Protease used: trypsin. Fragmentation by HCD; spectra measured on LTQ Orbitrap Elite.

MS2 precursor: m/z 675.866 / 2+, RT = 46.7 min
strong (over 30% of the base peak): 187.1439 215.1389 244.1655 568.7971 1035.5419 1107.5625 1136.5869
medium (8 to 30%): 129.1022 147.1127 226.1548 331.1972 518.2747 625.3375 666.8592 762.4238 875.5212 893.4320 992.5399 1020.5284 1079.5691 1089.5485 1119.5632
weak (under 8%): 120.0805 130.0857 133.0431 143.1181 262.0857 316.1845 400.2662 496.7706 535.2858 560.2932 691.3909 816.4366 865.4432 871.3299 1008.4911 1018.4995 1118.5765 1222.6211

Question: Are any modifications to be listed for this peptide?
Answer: Yes. Present: carbamidomethylation on C4.

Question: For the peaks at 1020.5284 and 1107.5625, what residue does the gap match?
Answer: Subtraction gives 87.0341, which matches the residue mass of serine (S) (87.0320).

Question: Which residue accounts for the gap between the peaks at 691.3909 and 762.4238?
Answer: Observed 71.0329, residue mass 71.0371, matched to alanine (A).

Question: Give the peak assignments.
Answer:
147.11,y1
244.17,y2
331.20,y3
535.29,y5
691.39,y6
762.42,y7
1035.54,y9
518.27,y9++
1136.59,y10
568.80,y10++
625.34,y11++
215.14,b2
316.18,b3
816.44,b7
1020.53,b9
1107.56,b10
129.10,y1-H2O
130.09,y1-NH3
226.15,y2-H2O
1118.58,y10-H2O
1119.56,y10-NH3
1089.55,b10-H2O
187.14,a2
992.54,a9
1079.57,a10
666.86,p-H2O++
262.09,internal-TC(cam)
120.08,imm(F)
133.04,imm(C(cam))

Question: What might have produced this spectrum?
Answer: TLTC(cam)LARGFSPK
Posterior probability: 99%

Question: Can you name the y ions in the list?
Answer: y1, y2, y3, y5, y6, y7, y9, y10 and y11.

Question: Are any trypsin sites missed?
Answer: 1 (after R7).